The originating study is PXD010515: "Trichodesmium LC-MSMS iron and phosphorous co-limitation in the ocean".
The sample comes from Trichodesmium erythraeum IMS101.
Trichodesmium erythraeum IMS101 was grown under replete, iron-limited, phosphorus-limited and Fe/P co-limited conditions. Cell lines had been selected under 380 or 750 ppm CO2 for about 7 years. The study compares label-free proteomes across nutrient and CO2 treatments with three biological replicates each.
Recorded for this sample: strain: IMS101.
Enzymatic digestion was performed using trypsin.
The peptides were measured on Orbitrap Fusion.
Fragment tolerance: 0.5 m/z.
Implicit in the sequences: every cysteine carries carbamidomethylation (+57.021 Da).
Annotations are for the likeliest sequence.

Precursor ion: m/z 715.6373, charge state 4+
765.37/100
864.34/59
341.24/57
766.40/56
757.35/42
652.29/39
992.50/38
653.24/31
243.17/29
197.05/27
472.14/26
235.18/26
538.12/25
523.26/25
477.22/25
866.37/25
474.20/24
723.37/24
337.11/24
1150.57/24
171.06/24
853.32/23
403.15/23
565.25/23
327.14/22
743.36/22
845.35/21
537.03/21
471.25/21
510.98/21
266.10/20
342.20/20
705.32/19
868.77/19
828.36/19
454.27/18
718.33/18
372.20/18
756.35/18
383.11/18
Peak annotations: {"y4": 523.26, "y5 +E": 652.29, "y6 +L": 765.37, "y6^2": 383.11, "y7 +V": 864.34, "y8 +Q": 992.50, "b2 +YA": 235.18, "b4 +LE": 477.22, "b15^2": 828.36, "y6 M+1": 766.40}
Proposed peptide: YALEQPVVADKIEQAVLQVLEQGYR
Assignment confidence: very likely, 90%
Modified residues: none | Monoisotopic mass: 2858.5178 Da | Share of listed intensity explained: 36% | Backbone bonds with an ion: 8 of 24 | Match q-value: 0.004